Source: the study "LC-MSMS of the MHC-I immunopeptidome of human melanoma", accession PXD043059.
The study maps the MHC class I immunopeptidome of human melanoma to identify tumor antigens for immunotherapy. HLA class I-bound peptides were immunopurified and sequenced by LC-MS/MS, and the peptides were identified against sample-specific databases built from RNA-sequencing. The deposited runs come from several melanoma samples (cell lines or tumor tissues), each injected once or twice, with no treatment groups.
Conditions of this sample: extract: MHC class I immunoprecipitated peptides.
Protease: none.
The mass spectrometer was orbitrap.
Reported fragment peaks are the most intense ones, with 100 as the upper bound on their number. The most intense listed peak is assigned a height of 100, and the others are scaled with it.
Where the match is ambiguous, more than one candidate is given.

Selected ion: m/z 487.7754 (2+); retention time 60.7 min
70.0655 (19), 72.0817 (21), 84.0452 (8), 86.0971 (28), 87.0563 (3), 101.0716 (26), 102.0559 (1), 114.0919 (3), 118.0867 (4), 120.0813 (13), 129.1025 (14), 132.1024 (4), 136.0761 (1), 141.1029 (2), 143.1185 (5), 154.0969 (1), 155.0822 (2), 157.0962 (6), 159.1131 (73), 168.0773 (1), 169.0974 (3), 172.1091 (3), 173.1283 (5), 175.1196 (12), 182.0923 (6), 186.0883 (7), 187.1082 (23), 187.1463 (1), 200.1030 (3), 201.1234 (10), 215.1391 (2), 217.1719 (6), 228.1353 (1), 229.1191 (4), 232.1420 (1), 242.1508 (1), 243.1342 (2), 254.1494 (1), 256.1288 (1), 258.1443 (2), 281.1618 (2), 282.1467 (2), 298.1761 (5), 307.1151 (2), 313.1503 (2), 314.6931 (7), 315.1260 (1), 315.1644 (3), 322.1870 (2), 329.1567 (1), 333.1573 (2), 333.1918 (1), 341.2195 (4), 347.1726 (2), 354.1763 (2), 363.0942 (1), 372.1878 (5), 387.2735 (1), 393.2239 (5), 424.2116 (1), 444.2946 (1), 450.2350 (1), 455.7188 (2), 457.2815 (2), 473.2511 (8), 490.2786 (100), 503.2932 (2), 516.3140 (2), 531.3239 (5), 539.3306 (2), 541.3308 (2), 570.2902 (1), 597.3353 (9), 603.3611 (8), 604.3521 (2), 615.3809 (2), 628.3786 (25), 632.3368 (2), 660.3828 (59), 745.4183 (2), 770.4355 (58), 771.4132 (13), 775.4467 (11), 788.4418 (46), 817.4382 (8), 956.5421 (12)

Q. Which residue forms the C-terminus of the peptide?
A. R (arginine).

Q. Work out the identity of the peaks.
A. y(4) (490.2786), a(2) (159.1131), y(6) (660.3828), y(7) (788.4418), L/I immonium (86.0971), Q immonium (101.0716), b(2) (187.1082), V immonium (72.0817), P immonium (70.0655), y(7)-NH3 (771.4132), F immonium (120.0813), y(1) (175.1196), Q-NH3 immonium (84.0452), y(4)-NH3 (473.2511), y(5) (603.3611), QG internal (186.0883), b(4) (372.1878), y(3) (393.2239), b(2)-H2O (169.0974), b(3) (315.1644), b(4)-H2O (354.1763), y(2) (322.1870), VQ internal (228.1353)

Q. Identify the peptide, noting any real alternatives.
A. SVQGLPAFR, near certain

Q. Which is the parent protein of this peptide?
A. Lysosome membrane protein 2 (SCARB2, Q14108), residues 286 to 294.

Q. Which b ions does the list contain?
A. b2, b3 and b4.

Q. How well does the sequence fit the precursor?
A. m/z calculated: 487.7745. Resulting error: +1.8 ppm.

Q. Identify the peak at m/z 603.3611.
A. The peak at m/z 603.3611 comes from y(5), that is, the last 5 residues (LPAFR), charge 1+.